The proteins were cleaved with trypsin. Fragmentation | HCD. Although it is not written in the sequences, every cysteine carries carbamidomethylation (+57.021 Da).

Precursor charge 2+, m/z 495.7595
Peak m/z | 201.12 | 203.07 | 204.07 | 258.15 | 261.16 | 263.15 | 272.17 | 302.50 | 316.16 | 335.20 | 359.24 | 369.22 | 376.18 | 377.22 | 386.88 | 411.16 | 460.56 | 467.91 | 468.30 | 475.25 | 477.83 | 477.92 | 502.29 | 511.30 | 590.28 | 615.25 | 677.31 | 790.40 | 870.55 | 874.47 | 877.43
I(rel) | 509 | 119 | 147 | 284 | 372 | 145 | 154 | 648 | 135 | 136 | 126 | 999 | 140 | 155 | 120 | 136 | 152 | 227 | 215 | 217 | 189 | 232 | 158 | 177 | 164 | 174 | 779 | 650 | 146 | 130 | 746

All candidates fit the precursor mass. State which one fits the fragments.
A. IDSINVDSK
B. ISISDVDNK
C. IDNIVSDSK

It is B, ISISDVDNK. Matched b and y ions per candidate: 1 for A, 8 for B and 1 for C.

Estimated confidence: 99%
Assigned peaks: 677.31 y6; 877.43 y8; 790.40 y7; 201.12 b2; 261.16 y2; 475.25 y4; 590.28 y5; 376.18 y3; 203.07 int(SD)